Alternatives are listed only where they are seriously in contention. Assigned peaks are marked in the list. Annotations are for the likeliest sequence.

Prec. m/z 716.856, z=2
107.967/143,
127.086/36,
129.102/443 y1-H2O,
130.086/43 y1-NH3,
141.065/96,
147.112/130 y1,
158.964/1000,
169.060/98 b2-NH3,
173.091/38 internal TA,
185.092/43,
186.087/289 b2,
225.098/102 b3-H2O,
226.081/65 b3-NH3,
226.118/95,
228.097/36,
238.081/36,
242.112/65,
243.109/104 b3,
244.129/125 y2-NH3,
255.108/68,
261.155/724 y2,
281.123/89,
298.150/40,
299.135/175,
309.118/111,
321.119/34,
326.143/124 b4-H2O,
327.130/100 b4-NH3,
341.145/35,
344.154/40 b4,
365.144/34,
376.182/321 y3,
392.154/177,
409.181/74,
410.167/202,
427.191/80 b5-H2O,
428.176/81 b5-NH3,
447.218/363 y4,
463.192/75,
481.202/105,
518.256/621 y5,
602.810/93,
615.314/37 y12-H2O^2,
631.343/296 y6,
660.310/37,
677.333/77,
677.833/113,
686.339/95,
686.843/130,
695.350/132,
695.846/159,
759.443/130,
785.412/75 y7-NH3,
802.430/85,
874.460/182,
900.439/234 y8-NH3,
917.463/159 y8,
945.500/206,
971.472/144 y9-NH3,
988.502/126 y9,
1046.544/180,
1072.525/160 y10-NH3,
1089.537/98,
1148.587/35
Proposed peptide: ANGTTADK[Carbamyl]IAADNK 90%
Elemental formula: C57H97N19O24; Theoretical neutral mass: 1431.6954 Da; Bonds covered: 11 of 13; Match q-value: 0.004; From protein: Immunoglobulin G-binding protein A (spa, P38507); Position in protein: 429-442; Measured neutral mass: 1431.697 Da; Order not fixed by the main ion series: A1-N2, D7-K8

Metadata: Sampled organism(s): Arabidopsis thaliana. Experimental condition: material: seedling nuclei; time: 10 days old; genotype: DEK3-GFP wild type; treatment: GFP immunoprecipitation; extract: anti-GFP pull-down of cross-linked nuclear extract. The peptides come from proteins digested with trypsin. Spectra were acquired by HCD fragmentation; the instrument was Q Exactive.